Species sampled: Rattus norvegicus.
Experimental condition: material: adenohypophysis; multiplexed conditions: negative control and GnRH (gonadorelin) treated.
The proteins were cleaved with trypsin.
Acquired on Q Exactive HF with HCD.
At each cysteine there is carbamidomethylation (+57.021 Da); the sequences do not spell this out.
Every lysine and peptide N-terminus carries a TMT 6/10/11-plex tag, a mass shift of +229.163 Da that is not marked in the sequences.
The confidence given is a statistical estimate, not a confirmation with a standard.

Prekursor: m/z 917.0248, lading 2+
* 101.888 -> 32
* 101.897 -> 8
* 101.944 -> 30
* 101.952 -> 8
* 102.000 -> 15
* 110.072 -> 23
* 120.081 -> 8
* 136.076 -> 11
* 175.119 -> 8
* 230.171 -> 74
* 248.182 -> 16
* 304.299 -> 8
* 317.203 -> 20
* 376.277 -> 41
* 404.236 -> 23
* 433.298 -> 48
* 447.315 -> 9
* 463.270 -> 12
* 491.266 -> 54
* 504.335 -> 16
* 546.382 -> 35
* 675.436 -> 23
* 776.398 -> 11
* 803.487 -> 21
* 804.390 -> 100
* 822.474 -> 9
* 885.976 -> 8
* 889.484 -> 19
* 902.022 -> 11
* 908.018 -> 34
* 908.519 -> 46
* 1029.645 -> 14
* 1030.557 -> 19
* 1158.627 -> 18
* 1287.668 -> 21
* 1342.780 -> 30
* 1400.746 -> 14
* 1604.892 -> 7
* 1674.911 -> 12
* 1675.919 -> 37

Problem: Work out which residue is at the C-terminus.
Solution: Lysine (K)

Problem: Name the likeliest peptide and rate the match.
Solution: SSSPSEILQELGK
Posterior probability: 99%
Next best: -

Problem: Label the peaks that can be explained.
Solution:
230.171 → tag ion
317.203 → b1
376.277 → y1
404.236 → b2
433.298 → y2
463.270 → a3
491.266 → b3
546.382 → y3
675.436 → y4
776.398 → a6
803.487 → y5
804.390 → b6
908.018 → prec-H2O^2
908.519 → prec-NH3^2
1029.645 → y7
1030.557 → b8
1158.627 → b9
1287.668 → b10
1342.780 → y10
1400.746 → b11

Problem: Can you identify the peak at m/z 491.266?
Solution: The peak at m/z 491.266 is b3: the first 3 residues (SSS), charge 1+.

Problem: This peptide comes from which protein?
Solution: Glutaminase kidney isoform, mitochondrial (Gls, P13264), residues 73 to 85.